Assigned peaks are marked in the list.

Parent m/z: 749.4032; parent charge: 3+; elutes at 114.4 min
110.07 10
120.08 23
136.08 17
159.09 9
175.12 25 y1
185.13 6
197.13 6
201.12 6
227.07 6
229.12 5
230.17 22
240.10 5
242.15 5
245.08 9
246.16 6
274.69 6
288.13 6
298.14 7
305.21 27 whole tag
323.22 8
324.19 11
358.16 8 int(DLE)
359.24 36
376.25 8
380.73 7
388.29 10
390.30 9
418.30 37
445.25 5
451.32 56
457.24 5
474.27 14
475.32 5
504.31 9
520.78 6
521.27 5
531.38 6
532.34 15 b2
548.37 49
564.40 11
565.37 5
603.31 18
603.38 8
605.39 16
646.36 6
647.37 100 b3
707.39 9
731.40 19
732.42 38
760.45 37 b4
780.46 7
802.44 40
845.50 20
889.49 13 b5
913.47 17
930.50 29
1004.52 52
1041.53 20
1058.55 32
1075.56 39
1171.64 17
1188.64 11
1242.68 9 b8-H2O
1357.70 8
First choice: (tmtpro)-VQDLETRNAELEQQLR - 50%

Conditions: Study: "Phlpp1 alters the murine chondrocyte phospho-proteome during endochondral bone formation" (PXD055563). Derived from Mus musculus. The sample: material: chondrocytes; extract: total protein (unenriched); fraction: 10. Protease: trypsin. Acquisition was done on Orbitrap Fusion Lumos.